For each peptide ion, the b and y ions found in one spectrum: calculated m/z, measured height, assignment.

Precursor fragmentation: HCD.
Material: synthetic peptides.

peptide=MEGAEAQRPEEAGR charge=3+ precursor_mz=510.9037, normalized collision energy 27
261.09 12 b2
303.18 1 y3
318.11 3 b3
407.71 1 y7^2
471.74 2 y8^2
507.26 9 y9^2
571.78 11 y10^2
607.30 5 y11^2
635.81 100 y12^2
658.32 1 y6
700.33 37 y13^2

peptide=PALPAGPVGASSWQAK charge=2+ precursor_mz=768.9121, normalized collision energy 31
147.11 7 y1
169.10 100 b2
218.15 7 y2
282.18 35 b3
346.21 4 y3
379.23 5 b4
450.27 4 b5
507.29 5 b6
515.77 5 y10^2
532.29 5 y4
544.28 7 y11^2
619.32 7 y5
628.33 48 y13^2
684.87 12 y14^2
703.41 2 b8
706.35 11 y6
777.39 6 y7
834.41 22 y8
933.48 3 y9
1030.53 19 y10
1087.55 21 y11
1158.59 10 y12
1255.64 49 y13
1368.73 1 y14

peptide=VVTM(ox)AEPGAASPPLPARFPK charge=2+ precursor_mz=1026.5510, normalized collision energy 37
147.11 3 y1
199.14 12 b2
244.17 4 y2
300.19 12 b3
447.23 4 b4
518.26 9 b5
547.34 3 y4
618.37 2 y5
647.31 5 b6
703.40 6 y14^2
715.42 24 y6
828.51 2 y7
925.56 9 y8
1022.61 54 y9
1109.65 20 y10
1180.68 15 y11
1251.72 7 y12
1308.74 6 y13
1405.80 100 y14
1534.84 7 y15
1605.87 6 y16

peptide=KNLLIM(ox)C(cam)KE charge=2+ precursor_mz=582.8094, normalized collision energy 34
148.06 32 y1
243.15 45 b2
276.16 64 y2
356.23 50 b3
436.19 100 y3
469.31 36 b4
582.40 32 b5
583.22 64 y4
696.31 36 y5
729.43 9 b6
809.39 23 y6
922.47 18 y7
1036.52 18 y8

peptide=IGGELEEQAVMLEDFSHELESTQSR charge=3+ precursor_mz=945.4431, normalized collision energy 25
171.11 14 b2
175.12 21 y1
228.13 11 b3
357.18 50 b4
470.26 21 b5
578.29 7 y5
587.28 7 y10^2
599.30 18 b6
707.33 7 y6
718.33 11 y12^2
728.35 11 b7
782.85 11 y13^2
820.42 7 y7
839.39 29 y14^2
856.40 11 b8
904.91 68 y15^2
927.44 21 b9
949.46 11 y8
954.44 46 y16^2
989.96 57 y17^2
1026.51 14 b10
1053.99 57 y18^2
1086.52 4 y9
1118.51 86 y19^2
1157.55 4 b11
1173.55 11 y10
1183.03 100 y20^2
1239.58 54 y21^2
1270.63 4 b12
1332.61 11 y23^2
1361.12 29 y24^2
1435.64 7 y12

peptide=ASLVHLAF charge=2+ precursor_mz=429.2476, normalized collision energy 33
159.08 29 b2
166.09 75 y1
350.21 100 y6^2
487.27 34 y4
508.29 21 b5
586.33 17 y5
621.37 29 b6
692.41 9 b7
699.42 12 y6
786.45 9 y7

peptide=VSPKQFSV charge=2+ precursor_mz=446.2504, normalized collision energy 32
118.09 38 y1
187.11 83 b2
205.12 36 y2
344.19 12 b6^2
353.20 74 y6^2
480.25 15 y4
540.31 7 b5
608.34 32 y5
687.38 17 b6
705.39 100 y6
774.41 6 b7
792.43 21 y7

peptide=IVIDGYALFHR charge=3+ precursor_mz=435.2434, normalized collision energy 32
156.59 1 y2^2
175.12 41 y1
213.16 45 b2
230.13 5 y3^2
286.67 6 y4^2
312.18 31 y2
322.19 8 y5^2
403.72 6 y6^2
432.23 19 y7^2
441.27 2 b4
459.25 72 y3
489.74 18 y8^2
546.29 10 y9^2
572.33 66 y4
595.82 1 y10^2
643.37 100 y5
661.36 2 b6
806.43 16 y6
863.45 73 y7
978.48 100 y8
1091.56 4 y9

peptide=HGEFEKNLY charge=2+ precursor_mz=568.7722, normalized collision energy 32
182.08 40 y1
195.09 53 b2
295.17 30 y2
324.13 33 b3
364.67 8 b6^2
421.69 80 b7^2
471.20 35 b4
478.24 69 b8^2
537.30 7 y4
600.24 100 b5
666.35 3 y5
728.34 95 b6
813.41 7 y6
842.38 15 b7
942.46 5 y7
955.46 7 b8
999.48 11 y8

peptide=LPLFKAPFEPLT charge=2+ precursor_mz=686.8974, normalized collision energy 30
120.07 8 y1
211.14 100 b2
233.15 10 y2
324.23 13 b3
330.20 81 y3
451.75 2 y8^2
457.78 2 b8^2
459.24 5 y4
471.30 8 b4
522.30 12 b9^2
570.83 62 b10^2
599.39 9 b5
627.37 11 b11^2
630.36 12 y11^2
670.43 20 b6
703.37 13 y6
767.48 6 b7
774.40 7 y7
902.50 10 y8
914.55 6 b8
1043.59 62 b9
1049.57 14 y9
1162.65 13 y10
1259.70 4 y11